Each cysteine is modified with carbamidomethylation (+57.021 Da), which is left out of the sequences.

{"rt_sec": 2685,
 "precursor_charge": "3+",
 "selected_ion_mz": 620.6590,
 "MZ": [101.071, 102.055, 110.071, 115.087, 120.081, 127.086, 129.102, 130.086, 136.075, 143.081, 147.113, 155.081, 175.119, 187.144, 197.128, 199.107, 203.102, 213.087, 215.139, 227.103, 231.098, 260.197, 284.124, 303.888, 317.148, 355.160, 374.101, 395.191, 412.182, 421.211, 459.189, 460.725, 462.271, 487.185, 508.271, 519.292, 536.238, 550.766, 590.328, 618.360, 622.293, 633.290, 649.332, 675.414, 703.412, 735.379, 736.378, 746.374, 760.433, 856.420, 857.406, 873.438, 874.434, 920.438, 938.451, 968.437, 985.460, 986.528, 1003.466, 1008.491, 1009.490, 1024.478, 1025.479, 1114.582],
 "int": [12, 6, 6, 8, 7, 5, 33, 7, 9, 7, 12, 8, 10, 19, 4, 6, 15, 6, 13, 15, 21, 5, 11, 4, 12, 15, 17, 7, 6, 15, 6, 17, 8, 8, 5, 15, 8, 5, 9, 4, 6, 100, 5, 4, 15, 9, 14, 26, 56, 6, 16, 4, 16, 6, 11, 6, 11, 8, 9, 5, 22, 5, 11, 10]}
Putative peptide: unidentified
Precursor neutral mass: 1858.955 Da

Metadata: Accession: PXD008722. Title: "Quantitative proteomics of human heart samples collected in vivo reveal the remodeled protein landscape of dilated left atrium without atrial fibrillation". Species sampled: Homo sapiens. Tissue homogenized, TCA precipitated, reduced/alkylated, Lys-C/trypsin in-solution digest, C18 SepPak desalting, high-pH reversed-phase prefractionation into 12 fractions; nano-LC C18 1 h gradient, Q Exactive HF, positive ESI, data-dependent Top12 HCD. Recorded for this sample: material: right atrium biopsy; clinical group: mitral valve regurgitation; fraction: 2. Enzymatic digestion was performed using trypsin. Precursors were fragmented using HCD.